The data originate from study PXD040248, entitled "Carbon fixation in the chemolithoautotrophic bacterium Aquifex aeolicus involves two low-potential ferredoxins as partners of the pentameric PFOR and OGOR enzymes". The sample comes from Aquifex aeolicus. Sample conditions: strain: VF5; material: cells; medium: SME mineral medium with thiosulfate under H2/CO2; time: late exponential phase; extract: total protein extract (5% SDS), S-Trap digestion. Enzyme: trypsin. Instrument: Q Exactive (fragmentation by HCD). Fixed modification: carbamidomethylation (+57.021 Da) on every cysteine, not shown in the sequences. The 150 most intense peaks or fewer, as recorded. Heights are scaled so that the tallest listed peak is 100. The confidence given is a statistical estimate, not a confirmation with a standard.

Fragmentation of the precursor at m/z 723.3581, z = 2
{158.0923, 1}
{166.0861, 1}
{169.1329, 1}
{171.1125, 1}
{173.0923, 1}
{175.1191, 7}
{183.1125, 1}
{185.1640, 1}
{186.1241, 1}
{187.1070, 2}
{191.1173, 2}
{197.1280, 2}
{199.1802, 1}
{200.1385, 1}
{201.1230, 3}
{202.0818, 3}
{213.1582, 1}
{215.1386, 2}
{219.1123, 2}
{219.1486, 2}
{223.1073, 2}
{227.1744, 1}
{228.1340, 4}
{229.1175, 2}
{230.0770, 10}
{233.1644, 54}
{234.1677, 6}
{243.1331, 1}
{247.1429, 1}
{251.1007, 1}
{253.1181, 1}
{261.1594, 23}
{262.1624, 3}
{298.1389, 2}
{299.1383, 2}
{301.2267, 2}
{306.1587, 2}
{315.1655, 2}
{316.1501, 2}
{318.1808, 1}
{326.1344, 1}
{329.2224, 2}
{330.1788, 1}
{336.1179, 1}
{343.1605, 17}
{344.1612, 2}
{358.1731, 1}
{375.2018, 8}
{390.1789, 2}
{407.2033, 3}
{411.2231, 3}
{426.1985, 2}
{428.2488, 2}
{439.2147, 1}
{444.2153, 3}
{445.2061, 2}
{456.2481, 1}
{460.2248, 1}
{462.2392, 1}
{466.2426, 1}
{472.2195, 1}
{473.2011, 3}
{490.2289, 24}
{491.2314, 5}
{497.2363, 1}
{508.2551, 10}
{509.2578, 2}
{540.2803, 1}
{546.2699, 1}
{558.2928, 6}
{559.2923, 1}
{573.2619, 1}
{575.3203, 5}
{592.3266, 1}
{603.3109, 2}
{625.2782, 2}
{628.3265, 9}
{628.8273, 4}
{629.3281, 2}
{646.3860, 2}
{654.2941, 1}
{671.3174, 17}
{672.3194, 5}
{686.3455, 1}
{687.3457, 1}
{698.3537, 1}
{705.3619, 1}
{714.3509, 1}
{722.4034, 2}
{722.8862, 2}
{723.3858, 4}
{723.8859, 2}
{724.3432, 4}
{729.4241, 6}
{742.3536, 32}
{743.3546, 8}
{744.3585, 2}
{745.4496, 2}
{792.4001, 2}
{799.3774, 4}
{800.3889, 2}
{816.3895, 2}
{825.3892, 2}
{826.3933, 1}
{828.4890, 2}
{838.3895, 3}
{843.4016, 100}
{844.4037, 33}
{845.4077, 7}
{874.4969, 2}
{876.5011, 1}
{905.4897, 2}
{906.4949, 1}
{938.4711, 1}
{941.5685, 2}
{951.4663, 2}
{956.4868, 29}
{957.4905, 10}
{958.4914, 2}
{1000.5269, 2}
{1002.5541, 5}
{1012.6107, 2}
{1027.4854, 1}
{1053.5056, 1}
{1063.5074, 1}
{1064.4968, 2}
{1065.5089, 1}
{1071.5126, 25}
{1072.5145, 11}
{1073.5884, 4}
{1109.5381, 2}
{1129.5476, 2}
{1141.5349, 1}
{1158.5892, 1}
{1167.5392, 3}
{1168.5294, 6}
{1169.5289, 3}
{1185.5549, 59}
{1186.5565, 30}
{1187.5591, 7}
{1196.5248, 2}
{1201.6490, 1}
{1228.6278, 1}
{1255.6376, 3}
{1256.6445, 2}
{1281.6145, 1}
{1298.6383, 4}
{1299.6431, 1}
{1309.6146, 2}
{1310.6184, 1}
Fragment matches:
158.09  y1-NH3
173.09  int TA
175.12  y1
197.13  int IT-H2O
200.14  int LN-CO
201.12  int DI-CO
202.08  int ND-CO
215.14  int IT
228.13  int LN
229.12  int DI
230.08  int ND
233.16  a2
234.17  a2+i
261.16  b2
262.16  b2+i
306.16  y2
343.16  int LND
344.16  int LND+i
358.17  b3-NH3
375.20  b3
390.18  y3-NH3
407.20  y3
456.25  int LNDI
472.22  b4-H2O
473.20  b4-NH3
490.23  b4
491.23  b4+i
508.26  y4
509.26  y4+i
575.32  a5
603.31  b5
654.29  y5-NH3
671.32  y5
672.32  y5+i
686.35  b6-H2O
714.35  precursor-H2O^2
742.35  y6
743.35  y6+i
744.36  y6+2i
825.39  y7-H2O
826.39  y7-H2O+i
843.40  y7
844.40  y7+i
845.41  y7+2i
956.49  y8
957.49  y8+i
958.49  y8+2i
1053.51  y9-H2O
1071.51  y9
1072.51  y9+i
1167.54  y10-H2O
1168.53  y10-NH3
1169.53  y10-NH3+i
1185.55  y10
1186.56  y10+i
1187.56  y10+2i
1281.61  y11-NH3
1298.64  y11
1299.64  y11+i
Rank 1: FLNDITAYTTMR (confident)
Chemical formula: C64H100N16O20S | Precursor mass error: -0.3 ppm | Matched intensity: 78% | Cleavages seen: 11 of 11 | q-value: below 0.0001 | Protein's organism: Aquifex aeolicus | Observed mass: 1444.702 Da | Order taken from the database: none
Probably co-isolated: VGEHAMVGGLTGVSLDIPPYTVASGQHAK (4+, m/z 723.62): b6 625.28, y7 698.35, b7 724.34, b9 838.39, b10 951.47, b12 1109.54, y11 1158.59, y12 1255.64